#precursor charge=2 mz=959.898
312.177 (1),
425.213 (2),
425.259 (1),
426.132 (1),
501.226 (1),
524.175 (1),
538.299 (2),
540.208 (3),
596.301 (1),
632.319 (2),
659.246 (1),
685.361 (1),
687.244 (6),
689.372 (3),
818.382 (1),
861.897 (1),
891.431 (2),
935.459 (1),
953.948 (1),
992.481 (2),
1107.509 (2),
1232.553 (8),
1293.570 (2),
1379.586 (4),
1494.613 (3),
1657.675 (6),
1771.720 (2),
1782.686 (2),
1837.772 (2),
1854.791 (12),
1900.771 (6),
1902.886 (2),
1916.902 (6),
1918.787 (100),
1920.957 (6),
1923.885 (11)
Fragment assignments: {"1918.787": "prec", "1232.553": "y10", "687.244": "b5", "1657.675": "y13", "1379.586": "y11", "1494.613": "y12", "540.208": "b4", "689.372": "y5", "891.431": "y7", "1771.720": "y14", "425.259": "y3", "312.177": "y2", "659.246": "a5"}
Likeliest peptide: FNYDM[+15.9949]PEDSDTYLHR - 99%
Mods: oxidation on M5 | Formula: C83H115N21O30S | Matched intensity: 67% | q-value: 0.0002 | Neutral mass: 1917.781 Da | Order not fixed by the main ion series: P6-D8, S9-D10, T11-Y12, H14-R15

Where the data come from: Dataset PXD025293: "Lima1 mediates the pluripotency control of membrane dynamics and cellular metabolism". The sample originates from Mus musculus. Experimental condition: treatment: proximity-dependent biotinylation of Lima1 interactors; extract: anti-biotin antibody enrichment of biotinylated peptides. The protein sample was treated with trypsin for digestion. Instrument = timsTOF Pro. Charge deconvolution was applied to those fragments whose charge was readable.